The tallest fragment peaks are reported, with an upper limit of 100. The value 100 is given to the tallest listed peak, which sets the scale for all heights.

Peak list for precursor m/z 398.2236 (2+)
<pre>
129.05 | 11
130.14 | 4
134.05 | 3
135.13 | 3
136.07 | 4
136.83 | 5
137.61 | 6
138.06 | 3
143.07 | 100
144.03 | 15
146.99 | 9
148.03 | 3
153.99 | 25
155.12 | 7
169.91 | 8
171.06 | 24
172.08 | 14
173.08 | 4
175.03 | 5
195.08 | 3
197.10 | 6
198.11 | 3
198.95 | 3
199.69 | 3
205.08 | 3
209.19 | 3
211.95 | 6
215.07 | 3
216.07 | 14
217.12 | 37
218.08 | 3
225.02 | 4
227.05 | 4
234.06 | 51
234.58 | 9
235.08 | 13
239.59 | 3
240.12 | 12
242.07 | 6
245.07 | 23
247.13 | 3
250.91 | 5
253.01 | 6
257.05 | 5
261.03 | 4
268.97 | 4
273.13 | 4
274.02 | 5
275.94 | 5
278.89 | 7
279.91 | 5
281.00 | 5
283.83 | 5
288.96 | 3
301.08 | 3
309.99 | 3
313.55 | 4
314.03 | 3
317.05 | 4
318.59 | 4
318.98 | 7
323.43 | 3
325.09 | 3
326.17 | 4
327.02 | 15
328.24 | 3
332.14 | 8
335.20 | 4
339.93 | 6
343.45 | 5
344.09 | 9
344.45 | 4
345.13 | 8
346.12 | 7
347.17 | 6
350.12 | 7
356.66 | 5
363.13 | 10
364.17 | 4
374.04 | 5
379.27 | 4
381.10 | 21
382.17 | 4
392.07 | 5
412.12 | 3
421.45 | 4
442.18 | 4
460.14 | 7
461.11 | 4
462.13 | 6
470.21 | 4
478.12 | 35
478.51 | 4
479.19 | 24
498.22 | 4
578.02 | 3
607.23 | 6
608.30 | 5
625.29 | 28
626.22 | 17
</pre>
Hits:
#1 GIFPFSK (95%)
Modified residues: none
Elemental formula: C40H58N8O9
Theoretical neutral mass: 794.4327 Da
Precursor mass error: -0.0 ppm
Intensity explained: 37%
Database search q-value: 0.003
Observed mass: 794.433 Da
Residues whose order the peaks leave open: G1-I2
Annotation: y1 at 146.99, y2 at 234.06, y3 at 381.10, y4 at 478.12, y5 at 625.29, b2 at 171.06, y1-H2O at 129.05, y2-H2O at 216.07, y3-H2O at 363.13, y4-H2O at 460.14, y5-H2O at 607.23, a2 at 143.07, y3 isotope at 382.17

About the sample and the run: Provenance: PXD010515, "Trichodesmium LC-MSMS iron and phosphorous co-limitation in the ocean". Taxon: Trichodesmium erythraeum IMS101. Digestion protease: trypsin. Acquisition was done on Orbitrap Fusion. The fragment scans are low resolution (about ±0.5 m/z).